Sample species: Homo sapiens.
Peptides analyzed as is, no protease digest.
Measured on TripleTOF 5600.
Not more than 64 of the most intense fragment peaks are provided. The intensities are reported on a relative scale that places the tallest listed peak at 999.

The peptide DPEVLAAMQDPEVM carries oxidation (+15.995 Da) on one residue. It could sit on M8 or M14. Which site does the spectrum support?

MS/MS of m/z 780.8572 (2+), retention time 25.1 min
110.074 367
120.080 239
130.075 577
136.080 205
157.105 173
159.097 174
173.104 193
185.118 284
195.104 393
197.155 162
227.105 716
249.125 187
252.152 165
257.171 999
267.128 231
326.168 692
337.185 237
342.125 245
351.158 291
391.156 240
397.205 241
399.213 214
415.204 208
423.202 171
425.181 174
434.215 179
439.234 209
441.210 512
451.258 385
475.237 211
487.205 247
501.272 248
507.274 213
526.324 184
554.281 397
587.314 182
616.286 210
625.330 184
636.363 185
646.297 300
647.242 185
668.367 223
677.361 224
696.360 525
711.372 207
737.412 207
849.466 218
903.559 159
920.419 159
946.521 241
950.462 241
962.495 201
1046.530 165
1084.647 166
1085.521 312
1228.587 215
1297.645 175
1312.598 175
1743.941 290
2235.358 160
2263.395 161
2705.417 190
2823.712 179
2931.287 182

site: M8 | peptide: DPEVLAAM(ox)QDPEVM. It is M8, and not M14, that fits y(2) at 249.125, y(4) at 475.237 and b(12) at 1312.598.

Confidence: very high
Peak identities: y(2) = 249.125, y(4) = 475.237, b(3) = 342.125, b(4) = 441.210, b(5) = 554.281, b(6) = 625.330, b(7) = 696.360, b(12) = 1312.598, b(4)-H2O = 423.202, a(7) = 668.367